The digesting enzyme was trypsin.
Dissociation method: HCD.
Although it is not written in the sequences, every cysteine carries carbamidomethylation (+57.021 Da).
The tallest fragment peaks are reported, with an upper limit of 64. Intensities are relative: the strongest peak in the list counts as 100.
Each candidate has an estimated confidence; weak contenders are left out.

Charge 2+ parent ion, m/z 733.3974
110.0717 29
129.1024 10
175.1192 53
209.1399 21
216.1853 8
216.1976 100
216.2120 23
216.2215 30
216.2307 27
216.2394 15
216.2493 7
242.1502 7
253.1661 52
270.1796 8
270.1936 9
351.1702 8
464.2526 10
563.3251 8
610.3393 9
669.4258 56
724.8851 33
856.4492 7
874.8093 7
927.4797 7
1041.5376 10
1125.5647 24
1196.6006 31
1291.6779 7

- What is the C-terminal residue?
  Residue: arginine (R).

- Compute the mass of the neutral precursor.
  1464.780 Da, which is the difference m/z − 1.00728 multiplied by 2.

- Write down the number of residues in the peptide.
  Residues: 13.

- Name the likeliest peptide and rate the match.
  #1 LRAPTSTEANHIR (99%)

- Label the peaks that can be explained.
  y1 at 175.12 | y5 at 610.34 | y10 at 1125.56 | y11 at 1196.60 | b2 at 270.19 | b8 at 856.45 | b9 at 927.48 | b9^2 at 464.25 | b10 at 1041.54 | b12 at 1291.68 | b2-NH3 at 253.17 | precursor-NH3^2 at 724.89 | imm H at 110.07